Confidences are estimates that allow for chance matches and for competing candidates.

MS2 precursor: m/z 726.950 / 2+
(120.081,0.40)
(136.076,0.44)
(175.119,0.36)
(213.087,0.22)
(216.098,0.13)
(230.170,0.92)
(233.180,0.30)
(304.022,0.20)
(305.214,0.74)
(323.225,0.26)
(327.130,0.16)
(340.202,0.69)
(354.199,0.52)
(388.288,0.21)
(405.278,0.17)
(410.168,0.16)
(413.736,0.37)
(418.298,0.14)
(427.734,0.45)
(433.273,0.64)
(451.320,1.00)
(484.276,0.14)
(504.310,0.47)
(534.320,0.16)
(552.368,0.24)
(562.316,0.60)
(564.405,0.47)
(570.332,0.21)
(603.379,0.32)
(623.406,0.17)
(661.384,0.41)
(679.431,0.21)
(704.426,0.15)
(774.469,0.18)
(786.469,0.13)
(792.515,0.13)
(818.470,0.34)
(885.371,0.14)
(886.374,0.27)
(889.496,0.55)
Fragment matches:
305.21 → cleaved tag
405.28 → a1
433.27 → b1
451.32 → y1
534.32 → a2
562.32 → b2
564.41 → y2
661.38 → b3
679.43 → y3
774.47 → b4
792.52 → y4
889.50 → b5
Hits: {"(tmtpro)-QEVIDIK(tmtpro)": 0.99}
Formula: C53[13C]14H115N11[15N]4O19
Calculated mass: 1451.8845 Da
Intensity explained: 38%
Bond coverage: 6 of 6
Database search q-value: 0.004
Neutral mass: 1451.885 Da

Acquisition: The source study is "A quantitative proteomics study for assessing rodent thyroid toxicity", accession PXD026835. The sample under study is from Rattus norvegicus. Sample conditions: strain: Wistar (RjHan:WI), male; material: liver; fraction: 1. Protease for the digest: trypsin. Acquired on Q Exactive HF with HCD.